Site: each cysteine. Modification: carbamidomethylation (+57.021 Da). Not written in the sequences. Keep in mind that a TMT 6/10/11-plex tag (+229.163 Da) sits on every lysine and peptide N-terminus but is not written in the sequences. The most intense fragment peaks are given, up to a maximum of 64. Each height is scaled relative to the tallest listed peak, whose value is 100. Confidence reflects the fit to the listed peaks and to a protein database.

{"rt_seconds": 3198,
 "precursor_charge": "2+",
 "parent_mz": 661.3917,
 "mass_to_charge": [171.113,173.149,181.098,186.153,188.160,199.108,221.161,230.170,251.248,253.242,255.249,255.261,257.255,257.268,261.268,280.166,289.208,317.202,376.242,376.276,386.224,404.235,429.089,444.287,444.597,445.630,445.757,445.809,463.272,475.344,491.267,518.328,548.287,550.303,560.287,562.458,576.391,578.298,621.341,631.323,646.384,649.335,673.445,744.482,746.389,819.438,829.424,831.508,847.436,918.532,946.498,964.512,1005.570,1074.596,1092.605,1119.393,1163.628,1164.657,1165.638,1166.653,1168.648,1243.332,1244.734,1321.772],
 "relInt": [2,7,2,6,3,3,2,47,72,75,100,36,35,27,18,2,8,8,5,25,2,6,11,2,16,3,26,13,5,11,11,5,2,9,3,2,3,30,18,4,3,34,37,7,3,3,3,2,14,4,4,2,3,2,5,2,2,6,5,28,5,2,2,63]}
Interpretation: SSSSAPTVK (very strong, 99%)
Mods: only the fixed ones
Calculated mass: 1320.7655 Da
Mass error: +2.5 ppm
Share of listed intensity explained: 41%
Cleavages seen: 8 of 8
Species: Cyprinodon variegatus
Measured neutral mass: 1320.769 Da
Order not fixed by the main ion series: none
Peak labels: 230.170: tag ion | 289.208: a1 | 317.202: b1 | 376.242: a2 | 376.276: y1 | 386.224: b2-H2O | 404.235: b2 | 463.272: a3 | 475.344: y2 | 491.267: b3 | 550.303: a4 | 560.287: b4-H2O | 576.391: y3 | 578.298: b4 | 621.341: a5 | 631.323: b5-H2O | 649.335: b5 | 673.445: y4 | 744.482: y5 | 746.389: b6 | 819.438: a7 | 829.424: b7-H2O | 831.508: y6 | 847.436: b7 | 946.498: b8 | 1005.570: y8 | 1321.772: prec

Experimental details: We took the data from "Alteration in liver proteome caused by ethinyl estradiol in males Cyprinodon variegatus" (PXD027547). The sample was sourced from Cyprinodon variegatus. Sample details: run type: fraction series; material: liver; sex: male; TMT mix: 5 ethinyl estradiol 100 ng/L pools and 5 solvent control (DMSO) pools; time: 7 days exposure. Cleaved with trypsin. Analysis was carried out on LTQ Orbitrap Elite.